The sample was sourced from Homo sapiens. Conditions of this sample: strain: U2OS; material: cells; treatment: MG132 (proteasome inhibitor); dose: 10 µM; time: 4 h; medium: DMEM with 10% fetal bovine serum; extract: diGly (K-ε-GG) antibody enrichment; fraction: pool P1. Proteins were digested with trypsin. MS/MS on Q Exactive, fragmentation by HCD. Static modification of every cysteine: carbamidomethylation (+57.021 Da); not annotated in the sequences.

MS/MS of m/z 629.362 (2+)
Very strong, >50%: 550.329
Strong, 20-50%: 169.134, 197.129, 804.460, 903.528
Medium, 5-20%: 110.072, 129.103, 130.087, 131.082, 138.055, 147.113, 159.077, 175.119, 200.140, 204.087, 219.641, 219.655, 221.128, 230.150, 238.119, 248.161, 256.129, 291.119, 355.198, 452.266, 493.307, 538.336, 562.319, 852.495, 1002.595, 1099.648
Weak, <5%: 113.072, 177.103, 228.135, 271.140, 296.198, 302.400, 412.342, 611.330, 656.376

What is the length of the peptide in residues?
Residue count: 11.

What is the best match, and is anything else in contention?
ASPVVK[+114.0429]NSITK
Estimated confidence: 99%

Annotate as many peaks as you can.
y1-H2O 129.10; y1-NH3 130.09; a2 131.08; y1 147.11; b2 159.08; int(PV-CO) 169.13; int(PV) 197.13; a3 228.14; y2-H2O 230.15; b3-H2O 238.12; y2 248.16; b3 256.13; int(PVV) 296.20; b4 355.20; y7 2+ 452.27; int(PVVK[+114.0429]) 538.34; y9 2+ 550.33; y5 562.32; y6 804.46; y7 903.53; y8 1002.60; y9 1099.65

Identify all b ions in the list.
b2, b3 and b4.